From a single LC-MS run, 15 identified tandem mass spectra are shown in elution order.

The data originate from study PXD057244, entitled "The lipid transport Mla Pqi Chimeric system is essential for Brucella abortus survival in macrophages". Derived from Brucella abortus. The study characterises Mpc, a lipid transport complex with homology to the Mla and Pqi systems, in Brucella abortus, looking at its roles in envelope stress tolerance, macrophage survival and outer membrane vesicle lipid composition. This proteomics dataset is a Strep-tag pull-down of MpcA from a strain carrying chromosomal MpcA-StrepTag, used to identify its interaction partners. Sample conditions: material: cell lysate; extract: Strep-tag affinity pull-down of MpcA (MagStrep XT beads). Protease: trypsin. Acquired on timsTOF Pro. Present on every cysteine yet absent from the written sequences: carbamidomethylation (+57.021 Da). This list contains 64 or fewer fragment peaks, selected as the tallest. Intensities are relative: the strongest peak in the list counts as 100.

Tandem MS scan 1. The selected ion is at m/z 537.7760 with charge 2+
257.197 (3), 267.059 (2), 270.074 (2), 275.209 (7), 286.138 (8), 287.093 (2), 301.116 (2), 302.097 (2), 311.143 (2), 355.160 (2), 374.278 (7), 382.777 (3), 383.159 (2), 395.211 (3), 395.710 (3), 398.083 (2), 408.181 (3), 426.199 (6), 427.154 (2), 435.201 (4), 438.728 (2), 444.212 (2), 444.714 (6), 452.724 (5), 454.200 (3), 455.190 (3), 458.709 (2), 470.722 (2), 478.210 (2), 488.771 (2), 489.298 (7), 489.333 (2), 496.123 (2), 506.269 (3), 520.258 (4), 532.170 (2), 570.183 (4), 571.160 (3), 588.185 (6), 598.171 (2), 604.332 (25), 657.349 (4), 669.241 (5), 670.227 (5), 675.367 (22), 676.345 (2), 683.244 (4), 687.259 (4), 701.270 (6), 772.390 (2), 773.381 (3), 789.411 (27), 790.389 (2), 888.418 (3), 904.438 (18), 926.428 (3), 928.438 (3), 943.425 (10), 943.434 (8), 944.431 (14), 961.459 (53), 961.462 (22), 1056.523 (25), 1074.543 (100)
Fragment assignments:
| m/z | ion |
|---|---|
| 275.209 | y2 |
| 374.278 | y3 |
| 489.298 | y4 |
| 604.332 | y5 |
| 675.367 | y6 |
| 789.411 | y7 |
| 395.211 | y7 2+ |
| 904.438 | y8 |
| 452.724 | y8 2+ |
| 961.459 | y9 |
| 286.138 | b3 |
| 701.270 | b7 |
| 928.438 | b9 |
| 257.197 | y2-H2O |
| 657.349 | y6-H2O |
| 772.390 | y7-NH3 |
| 444.212 | y8-NH3 2+ |
| 943.434 | y9-H2O |
| 944.431 | y9-NH3 |
| 383.159 | b4-NH3 |
| 454.200 | b5-NH3 |
| 1074.543 | precursor |
| 301.116 | internal DNA |
| 302.097 | internal ADD |
Suggested sequence: LGDNADDVKK 99%

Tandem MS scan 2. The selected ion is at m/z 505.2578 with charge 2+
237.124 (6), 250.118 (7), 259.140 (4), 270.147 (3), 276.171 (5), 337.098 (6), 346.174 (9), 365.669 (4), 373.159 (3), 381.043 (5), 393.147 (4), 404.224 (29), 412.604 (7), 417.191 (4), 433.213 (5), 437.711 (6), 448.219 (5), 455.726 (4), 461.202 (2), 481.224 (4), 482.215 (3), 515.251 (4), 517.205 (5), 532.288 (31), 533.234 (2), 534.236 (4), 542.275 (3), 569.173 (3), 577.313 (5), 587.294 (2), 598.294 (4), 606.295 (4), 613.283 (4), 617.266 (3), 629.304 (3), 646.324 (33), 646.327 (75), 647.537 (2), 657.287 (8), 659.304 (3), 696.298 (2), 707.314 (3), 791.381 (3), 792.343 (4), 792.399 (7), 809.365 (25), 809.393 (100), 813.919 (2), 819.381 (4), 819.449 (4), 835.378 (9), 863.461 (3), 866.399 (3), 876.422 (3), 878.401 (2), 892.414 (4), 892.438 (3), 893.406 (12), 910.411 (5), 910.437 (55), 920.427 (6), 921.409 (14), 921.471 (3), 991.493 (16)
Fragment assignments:
| m/z | ion |
|---|---|
| 276.171 | y2 |
| 404.224 | y3 |
| 532.288 | y4 |
| 646.327 | y5 |
| 809.393 | y6 |
| 910.437 | y7 |
| 455.726 | y7 2+ |
| 606.295 | b5 |
| 835.378 | b7 |
| 259.140 | y2-NH3 |
| 515.251 | y4-NH3 |
| 629.304 | y5-NH3 |
| 791.381 | y6-H2O |
| 892.438 | y7-H2O |
| 893.406 | y7-NH3 |
| 346.174 | b3-H2O |
| 461.202 | b4-NH3 |
| 534.236 | internal YNQQ |
Suggested sequence: VTYNQQTR 99%

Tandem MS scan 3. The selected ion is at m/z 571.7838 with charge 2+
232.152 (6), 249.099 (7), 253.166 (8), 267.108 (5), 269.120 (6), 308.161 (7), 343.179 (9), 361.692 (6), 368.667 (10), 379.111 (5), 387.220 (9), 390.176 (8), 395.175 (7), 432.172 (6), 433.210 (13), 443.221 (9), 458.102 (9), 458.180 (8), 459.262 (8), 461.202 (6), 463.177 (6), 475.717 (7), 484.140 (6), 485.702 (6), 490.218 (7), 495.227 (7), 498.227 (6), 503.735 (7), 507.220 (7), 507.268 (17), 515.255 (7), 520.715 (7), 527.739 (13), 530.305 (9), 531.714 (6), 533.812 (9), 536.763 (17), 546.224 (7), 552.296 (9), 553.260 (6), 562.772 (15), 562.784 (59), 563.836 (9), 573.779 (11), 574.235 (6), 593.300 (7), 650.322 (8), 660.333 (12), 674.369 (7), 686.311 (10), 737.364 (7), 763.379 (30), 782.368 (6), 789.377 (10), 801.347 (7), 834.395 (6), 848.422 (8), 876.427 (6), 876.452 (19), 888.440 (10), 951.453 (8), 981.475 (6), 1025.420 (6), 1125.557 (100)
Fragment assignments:
| m/z | ion |
|---|---|
| 763.379 | y6 |
| 876.452 | y7 |
| 507.268 | y8 2+ |
| 267.108 | b2 |
| 495.227 | b4 |
| 433.210 | b7 2+ |
| 249.099 | b2-H2O |
| 490.218 | b8-NH3 2+ |
| 562.784 | precursor-H2O 2+ |
Suggested sequence: EHIDRVDMK 99%

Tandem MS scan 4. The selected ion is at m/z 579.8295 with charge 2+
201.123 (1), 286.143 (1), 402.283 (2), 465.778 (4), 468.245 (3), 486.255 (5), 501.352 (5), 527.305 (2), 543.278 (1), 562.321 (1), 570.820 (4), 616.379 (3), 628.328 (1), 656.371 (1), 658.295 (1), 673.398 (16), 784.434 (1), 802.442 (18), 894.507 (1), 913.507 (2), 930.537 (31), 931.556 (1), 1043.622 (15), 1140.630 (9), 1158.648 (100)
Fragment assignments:
| m/z | ion |
|---|---|
| 402.283 | y3 |
| 501.352 | y4 |
| 616.379 | y5 |
| 673.398 | y6 |
| 802.442 | y7 |
| 930.537 | y8 |
| 1043.622 | y9 |
| 486.255 | b4 |
| 543.278 | b5 |
| 656.371 | y6-NH3 |
| 784.434 | y7-H2O |
| 913.507 | y8-NH3 |
| 468.245 | b4-H2O |
| 201.123 | a2 |
| 570.820 | precursor-H2O 2+ |
| 1158.648 | precursor |
Suggested sequence: DIKEGDVVKR 99%

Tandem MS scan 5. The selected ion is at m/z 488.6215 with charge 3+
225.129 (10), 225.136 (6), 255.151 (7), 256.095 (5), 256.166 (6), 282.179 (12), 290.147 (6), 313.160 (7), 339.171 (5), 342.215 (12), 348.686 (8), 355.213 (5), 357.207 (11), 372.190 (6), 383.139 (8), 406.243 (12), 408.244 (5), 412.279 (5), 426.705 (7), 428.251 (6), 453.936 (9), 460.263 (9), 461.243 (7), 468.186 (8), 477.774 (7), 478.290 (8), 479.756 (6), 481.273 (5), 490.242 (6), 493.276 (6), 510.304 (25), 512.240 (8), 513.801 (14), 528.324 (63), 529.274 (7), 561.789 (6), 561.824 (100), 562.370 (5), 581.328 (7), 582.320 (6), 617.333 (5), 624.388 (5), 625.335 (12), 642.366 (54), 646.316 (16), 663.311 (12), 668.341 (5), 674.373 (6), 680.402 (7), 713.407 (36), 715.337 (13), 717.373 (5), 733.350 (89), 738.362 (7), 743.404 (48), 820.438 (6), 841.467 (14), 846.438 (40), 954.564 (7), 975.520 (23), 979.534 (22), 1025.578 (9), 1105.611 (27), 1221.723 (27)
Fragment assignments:
| m/z | ion |
|---|---|
| 528.324 | y4 |
| 642.366 | y5 |
| 713.407 | y6 |
| 357.207 | y6 2+ |
| 841.467 | y7 |
| 954.564 | y8 |
| 477.774 | y8 2+ |
| 1025.578 | y9 |
| 561.824 | y10 2+ |
| 1221.723 | y11 |
| 342.215 | b3 |
| 510.304 | b5 |
| 581.328 | b11 2+ |
| 625.335 | y5-NH3 |
| 348.686 | y6-NH3 2+ |
| 1105.611 | y10-NH3 |
| 225.136 | b2-H2O |
| 493.276 | b5-NH3 |
Suggested sequence: NKVPALQANPQKR 99%

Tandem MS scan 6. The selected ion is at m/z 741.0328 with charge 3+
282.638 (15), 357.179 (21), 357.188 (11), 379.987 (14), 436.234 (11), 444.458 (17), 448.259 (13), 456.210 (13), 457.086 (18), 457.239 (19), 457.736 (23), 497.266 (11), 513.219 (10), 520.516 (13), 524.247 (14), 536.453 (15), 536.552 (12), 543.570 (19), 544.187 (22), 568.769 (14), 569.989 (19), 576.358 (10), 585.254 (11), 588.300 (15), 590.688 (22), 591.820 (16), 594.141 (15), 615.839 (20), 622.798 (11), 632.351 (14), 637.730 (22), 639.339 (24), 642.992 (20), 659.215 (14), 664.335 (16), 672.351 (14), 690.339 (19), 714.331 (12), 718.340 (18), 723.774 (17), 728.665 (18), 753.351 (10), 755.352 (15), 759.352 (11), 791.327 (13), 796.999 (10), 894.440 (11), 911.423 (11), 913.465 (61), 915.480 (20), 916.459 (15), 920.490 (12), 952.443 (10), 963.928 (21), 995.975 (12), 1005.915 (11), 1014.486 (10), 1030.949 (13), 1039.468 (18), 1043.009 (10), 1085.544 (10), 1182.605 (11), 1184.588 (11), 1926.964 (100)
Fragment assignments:
| m/z | ion |
|---|---|
| 588.300 | y6 |
| 913.465 | y9 |
| 457.239 | y9 2+ |
| 1085.544 | y11 |
| 1182.605 | y12 |
| 753.351 | b9 |
| 911.423 | b11 |
| 1039.468 | b12 |
| 690.339 | y14-H2O 2+ |
| 995.975 | y21-NH3 2+ |
Suggested sequence: AAAPADGQAASQPATPVEPSAGEK 90%

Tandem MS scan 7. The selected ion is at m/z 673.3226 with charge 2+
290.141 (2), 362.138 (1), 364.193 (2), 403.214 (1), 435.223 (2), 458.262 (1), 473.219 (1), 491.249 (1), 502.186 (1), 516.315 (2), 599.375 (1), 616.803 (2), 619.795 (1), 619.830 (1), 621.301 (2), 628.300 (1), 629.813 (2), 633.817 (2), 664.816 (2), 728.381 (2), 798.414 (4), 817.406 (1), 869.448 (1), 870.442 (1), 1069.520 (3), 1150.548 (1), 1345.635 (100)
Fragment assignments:
| m/z | ion |
|---|---|
| 290.141 | y2 |
| 516.315 | y4 |
| 502.186 | b4 |
| 664.816 | precursor-NH3 2+ |
| 1345.635 | precursor |
Suggested sequence: DRDDEQAILDR 90%

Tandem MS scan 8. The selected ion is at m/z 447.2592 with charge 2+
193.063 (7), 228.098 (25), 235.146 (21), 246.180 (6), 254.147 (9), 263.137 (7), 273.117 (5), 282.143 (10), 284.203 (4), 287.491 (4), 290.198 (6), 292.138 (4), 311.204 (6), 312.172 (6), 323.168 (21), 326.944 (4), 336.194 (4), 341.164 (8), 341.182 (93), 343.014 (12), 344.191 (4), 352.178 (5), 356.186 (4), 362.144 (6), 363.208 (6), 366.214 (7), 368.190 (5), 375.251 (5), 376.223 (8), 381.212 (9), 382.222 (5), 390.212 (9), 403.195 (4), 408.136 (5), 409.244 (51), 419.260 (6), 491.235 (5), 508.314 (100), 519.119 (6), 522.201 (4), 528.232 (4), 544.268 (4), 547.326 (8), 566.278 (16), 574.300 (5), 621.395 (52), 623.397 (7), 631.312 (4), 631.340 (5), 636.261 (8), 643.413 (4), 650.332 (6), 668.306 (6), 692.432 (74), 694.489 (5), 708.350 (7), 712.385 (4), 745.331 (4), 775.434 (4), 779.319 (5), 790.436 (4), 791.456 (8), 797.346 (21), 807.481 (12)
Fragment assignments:
| m/z | ion |
|---|---|
| 246.180 | y2 |
| 409.244 | y3 |
| 508.314 | y4 |
| 621.395 | y5 |
| 311.204 | y5 2+ |
| 692.432 | y6 |
| 273.117 | b3 |
| 368.190 | b4-H2O |
| 631.312 | b6-NH3 |
| 376.223 | internal IVY |
Suggested sequence: SNAIVYVK 99%

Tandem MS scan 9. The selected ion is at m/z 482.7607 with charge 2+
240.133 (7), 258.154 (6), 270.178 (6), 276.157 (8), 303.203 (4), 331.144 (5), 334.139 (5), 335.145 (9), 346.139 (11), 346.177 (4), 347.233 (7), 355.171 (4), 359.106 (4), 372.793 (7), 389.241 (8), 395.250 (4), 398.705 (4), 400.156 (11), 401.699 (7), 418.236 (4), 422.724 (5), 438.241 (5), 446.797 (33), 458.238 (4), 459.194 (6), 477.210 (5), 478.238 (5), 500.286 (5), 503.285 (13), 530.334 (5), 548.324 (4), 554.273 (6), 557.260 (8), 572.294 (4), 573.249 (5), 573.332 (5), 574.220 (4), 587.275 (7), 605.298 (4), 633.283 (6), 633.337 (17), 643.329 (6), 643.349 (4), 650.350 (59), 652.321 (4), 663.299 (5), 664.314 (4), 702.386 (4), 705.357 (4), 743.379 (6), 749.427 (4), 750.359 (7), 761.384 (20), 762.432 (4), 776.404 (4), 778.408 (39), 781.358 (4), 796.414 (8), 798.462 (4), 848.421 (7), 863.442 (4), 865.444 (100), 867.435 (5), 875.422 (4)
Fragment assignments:
| m/z | ion |
|---|---|
| 276.157 | y2 |
| 389.241 | y3 |
| 503.285 | y4 |
| 650.350 | y5 |
| 778.408 | y6 |
| 865.444 | y7 |
| 761.384 | y6-NH3 |
| 848.421 | y7-NH3 |
| 477.210 | internal SQFN |
Suggested sequence: VSQFNIEK 99%

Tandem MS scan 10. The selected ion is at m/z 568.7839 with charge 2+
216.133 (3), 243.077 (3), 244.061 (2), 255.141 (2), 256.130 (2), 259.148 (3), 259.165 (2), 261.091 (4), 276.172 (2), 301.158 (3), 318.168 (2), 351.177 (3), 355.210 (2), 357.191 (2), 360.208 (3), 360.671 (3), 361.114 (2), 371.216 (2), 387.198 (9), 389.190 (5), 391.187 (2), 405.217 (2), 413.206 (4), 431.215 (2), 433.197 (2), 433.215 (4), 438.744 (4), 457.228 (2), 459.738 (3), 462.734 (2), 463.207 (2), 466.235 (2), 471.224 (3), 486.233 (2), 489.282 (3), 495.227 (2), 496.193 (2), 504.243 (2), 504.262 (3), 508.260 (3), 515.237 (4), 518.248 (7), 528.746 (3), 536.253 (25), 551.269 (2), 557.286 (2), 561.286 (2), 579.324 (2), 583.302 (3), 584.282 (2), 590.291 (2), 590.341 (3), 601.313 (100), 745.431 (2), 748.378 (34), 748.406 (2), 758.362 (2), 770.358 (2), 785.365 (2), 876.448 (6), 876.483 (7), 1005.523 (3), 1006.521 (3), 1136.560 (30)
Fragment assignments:
| m/z | ion |
|---|---|
| 504.262 | y4 |
| 601.313 | y5 |
| 301.158 | y5 2+ |
| 748.378 | y6 |
| 876.483 | y7 |
| 438.744 | y7 2+ |
| 1005.523 | y8 |
| 261.091 | b2 |
| 389.190 | b3 |
| 536.253 | b4 |
| 433.197 | b7 2+ |
| 255.141 | y2-NH3 |
| 355.210 | y3-H2O |
| 583.302 | y5-H2O |
| 584.282 | y5-NH3 |
| 243.077 | b2-H2O |
| 518.248 | b4-H2O |
| 508.260 | a4 |
| 1136.560 | precursor |
| 276.172 | internal KF |
| 405.217 | internal EKF |
| 1006.521 | y8 isotope |
Suggested sequence: MEKFPMTPR 99%

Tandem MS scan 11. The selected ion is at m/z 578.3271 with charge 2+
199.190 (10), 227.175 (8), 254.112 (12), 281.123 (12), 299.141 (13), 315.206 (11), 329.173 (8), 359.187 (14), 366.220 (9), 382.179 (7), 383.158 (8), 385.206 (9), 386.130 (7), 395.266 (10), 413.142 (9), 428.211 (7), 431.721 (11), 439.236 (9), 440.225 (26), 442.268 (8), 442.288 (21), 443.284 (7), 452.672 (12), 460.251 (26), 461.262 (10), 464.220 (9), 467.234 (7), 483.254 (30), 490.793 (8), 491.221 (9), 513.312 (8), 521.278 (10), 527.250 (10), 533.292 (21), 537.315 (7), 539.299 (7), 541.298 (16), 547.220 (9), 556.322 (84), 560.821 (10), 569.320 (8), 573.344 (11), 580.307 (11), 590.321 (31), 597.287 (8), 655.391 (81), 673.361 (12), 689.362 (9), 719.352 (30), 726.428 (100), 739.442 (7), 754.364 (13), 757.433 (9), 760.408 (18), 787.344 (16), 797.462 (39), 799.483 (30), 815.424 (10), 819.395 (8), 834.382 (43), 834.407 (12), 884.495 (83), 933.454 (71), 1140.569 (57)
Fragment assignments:
| m/z | ion |
|---|---|
| 556.322 | y5 |
| 655.391 | y6 |
| 726.428 | y7 |
| 797.462 | y8 |
| 884.495 | y9 |
| 539.299 | y5-NH3 |
| 541.298 | y11-NH3 2+ |
| 483.254 | b6-H2O |
| 569.320 | precursor-H2O 2+ |
Suggested sequence: GTLSAAVNAPVR 90%

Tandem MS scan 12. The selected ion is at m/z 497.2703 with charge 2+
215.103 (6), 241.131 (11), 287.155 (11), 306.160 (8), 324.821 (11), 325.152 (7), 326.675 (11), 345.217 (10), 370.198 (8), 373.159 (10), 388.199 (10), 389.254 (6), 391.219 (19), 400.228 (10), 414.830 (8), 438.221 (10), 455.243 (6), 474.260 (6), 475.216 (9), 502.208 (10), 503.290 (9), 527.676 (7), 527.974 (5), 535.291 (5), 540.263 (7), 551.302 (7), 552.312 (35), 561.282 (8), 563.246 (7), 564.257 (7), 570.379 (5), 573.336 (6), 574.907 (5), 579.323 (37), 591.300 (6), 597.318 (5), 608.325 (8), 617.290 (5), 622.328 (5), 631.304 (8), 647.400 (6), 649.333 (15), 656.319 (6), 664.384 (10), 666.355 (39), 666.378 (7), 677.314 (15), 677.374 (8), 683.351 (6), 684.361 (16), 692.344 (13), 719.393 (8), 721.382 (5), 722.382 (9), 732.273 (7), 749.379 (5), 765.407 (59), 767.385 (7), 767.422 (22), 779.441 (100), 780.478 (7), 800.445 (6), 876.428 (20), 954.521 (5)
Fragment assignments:
| m/z | ion |
|---|---|
| 389.254 | y3 |
| 552.312 | y4 |
| 666.355 | y5 |
| 779.441 | y6 |
| 215.103 | b2 |
| 535.291 | y4-NH3 |
| 649.333 | y5-NH3 |
Suggested sequence: DVLNYITR 99%

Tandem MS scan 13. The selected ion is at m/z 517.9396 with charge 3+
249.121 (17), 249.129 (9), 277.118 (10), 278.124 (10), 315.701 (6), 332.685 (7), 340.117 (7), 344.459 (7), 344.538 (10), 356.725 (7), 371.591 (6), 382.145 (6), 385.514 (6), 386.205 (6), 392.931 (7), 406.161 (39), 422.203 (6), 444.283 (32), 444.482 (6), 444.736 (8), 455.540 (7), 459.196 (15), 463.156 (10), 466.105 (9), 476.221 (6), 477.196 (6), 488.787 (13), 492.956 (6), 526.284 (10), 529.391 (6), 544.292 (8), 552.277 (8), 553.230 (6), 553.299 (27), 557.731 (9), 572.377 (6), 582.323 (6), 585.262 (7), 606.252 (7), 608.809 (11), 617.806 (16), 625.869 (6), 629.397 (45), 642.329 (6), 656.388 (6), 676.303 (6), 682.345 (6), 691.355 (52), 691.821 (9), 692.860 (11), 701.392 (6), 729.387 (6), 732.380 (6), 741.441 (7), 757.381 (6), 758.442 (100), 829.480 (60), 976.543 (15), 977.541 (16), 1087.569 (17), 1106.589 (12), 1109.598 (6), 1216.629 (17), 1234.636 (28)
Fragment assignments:
| m/z | ion |
|---|---|
| 444.283 | y4 |
| 572.377 | y5 |
| 629.397 | y6 |
| 758.442 | y7 |
| 829.480 | y8 |
| 976.543 | y9 |
| 553.299 | y10 2+ |
| 1234.636 | y11 |
| 691.355 | y12 2+ |
| 544.292 | y10-H2O 2+ |
| 1216.629 | y11-H2O |
| 608.809 | y11-H2O 2+ |
| 682.345 | y12-H2O 2+ |
| 277.118 | internal FE |
| 386.205 | internal AEGK |
| 406.161 | internal FEE |
| 477.196 | internal EEFA |
| 553.230 | internal FEEF |
| 977.541 | y9 isotope |
Suggested sequence: GIFEEFAEGKPVTK 99%

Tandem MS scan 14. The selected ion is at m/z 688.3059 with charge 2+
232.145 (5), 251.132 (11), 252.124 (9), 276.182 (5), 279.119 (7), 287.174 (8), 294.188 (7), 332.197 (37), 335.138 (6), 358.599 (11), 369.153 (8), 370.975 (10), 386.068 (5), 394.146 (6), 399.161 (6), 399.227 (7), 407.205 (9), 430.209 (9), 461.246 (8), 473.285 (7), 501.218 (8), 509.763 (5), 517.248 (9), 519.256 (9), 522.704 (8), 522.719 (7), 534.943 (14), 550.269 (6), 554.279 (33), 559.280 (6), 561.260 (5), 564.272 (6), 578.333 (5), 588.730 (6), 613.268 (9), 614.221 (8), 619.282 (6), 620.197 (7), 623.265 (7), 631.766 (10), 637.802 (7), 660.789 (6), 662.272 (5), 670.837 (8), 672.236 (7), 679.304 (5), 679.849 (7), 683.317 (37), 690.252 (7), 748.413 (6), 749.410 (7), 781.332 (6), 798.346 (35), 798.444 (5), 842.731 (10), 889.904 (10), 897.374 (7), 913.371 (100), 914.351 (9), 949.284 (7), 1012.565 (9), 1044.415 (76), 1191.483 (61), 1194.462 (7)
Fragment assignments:
| m/z | ion |
|---|---|
| 407.205 | y3 |
| 554.279 | y4 |
| 683.317 | y5 |
| 798.346 | y6 |
| 913.371 | y7 |
| 1044.415 | y8 |
| 522.704 | y8 2+ |
| 1191.483 | y9 |
| 631.766 | y10 2+ |
| 332.197 | b3 |
| 679.304 | precursor-H2O 2+ |
| 394.146 | internal FMD |
Suggested sequence: LAFMDDEFMTR 99%

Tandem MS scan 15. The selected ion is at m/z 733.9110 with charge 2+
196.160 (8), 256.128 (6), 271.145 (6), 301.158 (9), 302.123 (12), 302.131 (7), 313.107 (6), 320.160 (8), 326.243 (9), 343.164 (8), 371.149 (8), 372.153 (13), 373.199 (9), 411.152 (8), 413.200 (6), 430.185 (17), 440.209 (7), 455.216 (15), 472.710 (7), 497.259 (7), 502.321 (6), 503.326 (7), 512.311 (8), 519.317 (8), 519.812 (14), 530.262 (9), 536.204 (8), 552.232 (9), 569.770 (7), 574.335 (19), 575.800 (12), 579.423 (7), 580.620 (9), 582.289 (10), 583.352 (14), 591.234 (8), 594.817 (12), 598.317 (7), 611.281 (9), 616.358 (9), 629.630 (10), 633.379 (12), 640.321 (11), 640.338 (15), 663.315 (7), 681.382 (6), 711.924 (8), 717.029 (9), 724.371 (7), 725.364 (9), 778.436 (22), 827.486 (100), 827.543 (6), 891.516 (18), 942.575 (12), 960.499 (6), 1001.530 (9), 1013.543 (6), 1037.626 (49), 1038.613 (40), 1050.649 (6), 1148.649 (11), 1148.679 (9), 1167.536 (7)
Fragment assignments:
| m/z | ion |
|---|---|
| 502.321 | y4 |
| 827.486 | y7 |
| 1037.626 | y9 |
| 519.317 | y9 2+ |
| 583.352 | y10 2+ |
| 302.131 | b3 |
| 430.185 | b4 |
| 640.338 | b6 |
| 1148.649 | y10-NH3 |
| 574.335 | y10-H2O 2+ |
| 681.382 | y12-H2O 2+ |
| 343.164 | internal DVQ |
| 455.216 | internal PLDE |
Suggested sequence: SDVQPIPLDEILK 90%